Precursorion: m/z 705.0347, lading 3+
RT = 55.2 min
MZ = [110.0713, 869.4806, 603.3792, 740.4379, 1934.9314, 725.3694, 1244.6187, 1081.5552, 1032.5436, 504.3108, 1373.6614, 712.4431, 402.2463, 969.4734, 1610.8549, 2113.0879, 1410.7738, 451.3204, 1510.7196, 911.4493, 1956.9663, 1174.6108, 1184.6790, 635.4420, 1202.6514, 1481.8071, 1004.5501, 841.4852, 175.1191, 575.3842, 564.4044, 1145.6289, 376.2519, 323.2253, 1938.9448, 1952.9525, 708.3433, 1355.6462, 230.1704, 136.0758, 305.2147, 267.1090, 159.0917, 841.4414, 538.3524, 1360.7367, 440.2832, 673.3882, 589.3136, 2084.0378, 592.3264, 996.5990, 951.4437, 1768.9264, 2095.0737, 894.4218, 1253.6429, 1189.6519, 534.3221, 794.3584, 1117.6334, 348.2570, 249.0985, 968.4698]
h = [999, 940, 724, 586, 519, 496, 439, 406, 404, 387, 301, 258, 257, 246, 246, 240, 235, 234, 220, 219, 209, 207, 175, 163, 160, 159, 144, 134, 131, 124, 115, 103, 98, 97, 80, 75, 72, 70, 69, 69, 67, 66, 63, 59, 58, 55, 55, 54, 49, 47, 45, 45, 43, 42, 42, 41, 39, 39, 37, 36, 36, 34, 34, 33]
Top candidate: [TMTpro]-AQVHEYLGWHADNIR, probability 0.99
Modified residues: a TMTpro tag on the N-terminus
Elemental formula: C89[13C]7H142N26[15N]2O26
Precursor mass error: -0.1 ppm
Cleavages seen: 11 of 14
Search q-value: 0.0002
From protein: Glutathione S-transferase theta-2 (Gstt2, P30713)
Protein positions: 93-107
Species: Rattus norvegicus
Observed mass: 2112.082 Da
Explained peaks: 175.12 y1; 402.25 y3; 725.37 y6; 911.45 y7; 968.47 y8; 1081.56 y9; 1244.62 y10; 1373.66 y11; 1510.72 y12; 376.25 b1; 504.31 b2; 603.38 b3; 740.44 b4; 869.48 b5; 1032.54 b6; 1145.63 b7; 1202.65 b8; 708.34 y6-NH3; 894.42 y7-NH3; 951.44 y8-NH3; 1355.65 y11-H2O; 348.26 a1; 575.38 a3; 712.44 a4; 841.49 a5; 1004.55 a6; 1117.63 a7; 2113.09 precursor; 249.10 internal HE-H2O; 267.11 internal HE; 110.07 imm. H; 136.08 imm. Y; 159.09 imm. W; 305.21 whole tag

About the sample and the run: The sample was taken from Rattus norvegicus. Sample details: material: hippocampus; time: young adult (8 weeks old at start); tmt mix: ethanol gavage and water gavage rats; fraction: 3. Enzymatic digestion was performed using trypsin. Mass spectrometer: Q Exactive HF.